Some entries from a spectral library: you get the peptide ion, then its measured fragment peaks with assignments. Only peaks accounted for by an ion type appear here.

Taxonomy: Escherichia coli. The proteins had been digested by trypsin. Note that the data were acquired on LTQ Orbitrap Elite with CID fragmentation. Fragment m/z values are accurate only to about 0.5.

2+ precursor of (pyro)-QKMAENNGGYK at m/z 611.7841
(222.1 : 342) b2-H2O
(240.0 : 967) b2
(310.2 : 200) y2
(353.1 : 505) b3-H2O
(367.1 : 289) y3
(371.1 : 481) b3
(400.2 : 166) b7^2+
(424.1 : 999) y4
(554.2 : 217) b5-NH3
(571.1 : 235) b5
(602.7 : 317) precursor-H2O^2+
(635.2 : 194) y6-NH3
(652.2 : 730) y6
(781.4 : 637) y7
(852.3 : 767) y8
(853.2 : 402) y8 isotope
(983.5 : 400) y9
(984.4 : 244) y9 isotope
Confidence: secure

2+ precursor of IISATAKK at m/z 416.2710
(129.1 : 149) y1-H2O
(146.9 : 119) y1
(199.0 : 999) a2
(227.0 : 452) b2
(314.3 : 32) b3
(518.3 : 59) y5
(519.1 : 13) y5 isotope
(587.1 : 40) y6-H2O
(605.2 : 820) y6
(606.3 : 286) y6 isotope
(718.3 : 57) y7
Confidence: secure

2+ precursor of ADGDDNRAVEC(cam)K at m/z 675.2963
(289.1 : 168) y2-H2O
(307.0 : 999) y2
(359.2 : 81) b4
(418.1 : 270) y3-H2O
(418.9 : 95) y3-H2O isotope
(436.2 : 101) y3
(438.7 : 137) y7^2+
(474.2 : 92) b5
(496.2 : 169) y8^2+
(582.4 : 406) y10^2+
(815.2 : 96) b8
(876.4 : 250) y7
(877.6 : 87) y7 isotope
(914.3 : 396) b9
(1043.3 : 526) b10
(1044.5 : 176) b10 isotope
Confidence: secure

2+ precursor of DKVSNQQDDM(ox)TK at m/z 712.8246
(226.1 : 577) b2-H2O
(230.1 : 202) y2-H2O
(244.1 : 285) b2
(325.1 : 274) b3-H2O
(343.3 : 756) b3
(395.1 : 426) y3
(430.2 : 295) b4
(510.0 : 848) y4
(527.1 : 279) b5-NH3
(672.4 : 272) b6
(753.1 : 446) y6
(995.4 : 271) y8
(1030.3 : 463) b9
(1082.5 : 999) y9
(1083.6 : 260) y9 isotope
(1181.4 : 261) y10
Confidence: secure